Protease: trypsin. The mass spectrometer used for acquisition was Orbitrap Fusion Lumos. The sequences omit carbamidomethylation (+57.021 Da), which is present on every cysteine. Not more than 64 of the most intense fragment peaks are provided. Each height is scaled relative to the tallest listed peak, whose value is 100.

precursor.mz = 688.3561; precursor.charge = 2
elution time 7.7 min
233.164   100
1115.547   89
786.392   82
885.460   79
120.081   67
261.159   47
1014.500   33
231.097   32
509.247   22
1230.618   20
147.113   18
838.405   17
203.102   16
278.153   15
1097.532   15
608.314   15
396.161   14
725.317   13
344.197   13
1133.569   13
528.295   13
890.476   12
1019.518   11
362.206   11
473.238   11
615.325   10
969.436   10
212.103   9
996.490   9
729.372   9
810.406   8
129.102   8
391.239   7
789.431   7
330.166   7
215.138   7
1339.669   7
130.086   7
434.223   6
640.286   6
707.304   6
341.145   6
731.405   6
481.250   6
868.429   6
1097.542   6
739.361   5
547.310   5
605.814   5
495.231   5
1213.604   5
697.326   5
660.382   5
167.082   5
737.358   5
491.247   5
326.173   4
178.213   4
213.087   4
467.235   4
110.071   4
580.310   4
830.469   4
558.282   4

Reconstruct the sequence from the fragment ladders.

Neutral mass 1374.698 Da (precursor m/z 688.3561, 2+).

y series, read from the C-terminus, starting from water plus a proton (19.018):
y1 147.113: +128.095 = K
y2 278.153: +131.040 = M
y3 391.239: +113.086 = L/I
y4 528.295: +137.056 = H
y5 615.325: +87.030 = S
y6 729.372: +114.047 = N
y7 786.392: +57.020 = G
y8 885.460: +99.068 = V
y9 1014.500: +129.040 = E
y10 1115.547: +101.047 = T
How far from the last y ion to MH+? 260.16 = a gap, perhaps F + L/I

b ladder as read from the N-terminus, with a proton (1.007) as the base:
b2 261.159: +260.152 = a gap, perhaps F + L/I
b3 362.206: +101.047 = T
b4 491.247: +129.041 = E

The steps fix (260.152 Da)TEVGNSHLMK, where a mass stands for residues that they leave open. Any L could be I.

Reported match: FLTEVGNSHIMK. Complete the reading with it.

260.152 Da is FL, whose residues add up to 260.152.
The whole peptide comes to 1374.697 Da, against 1374.698 measured.

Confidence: near certain
Labelled peaks:
imm. H: 110.07
imm. F: 120.08
y1-H2O+: 129.10
y1-NH3+: 130.09
y1+: 147.11
internal-TE-CO: 203.10
internal-TE-H2O: 213.09
internal-LT: 215.14
internal-TE: 231.10
a2+: 233.16
b2+: 261.16
y2+: 278.15
internal-TEV: 330.17
b3-H2O+: 344.20
b3+: 362.21
y3+: 391.24
internal-GNSH: 396.16
y8-H2O++: 434.22
b4-H2O+: 473.24
b4+: 491.25
y4+: 528.30
y10++: 558.28
y11-H2O++: 605.81
y5+: 615.33
y6+: 729.37
y7+: 786.39
y8-NH3+: 868.43
y8+: 885.46
y9-H2O+: 996.49
y9+: 1014.50
y10-H2O+: 1097.54
y10+: 1115.55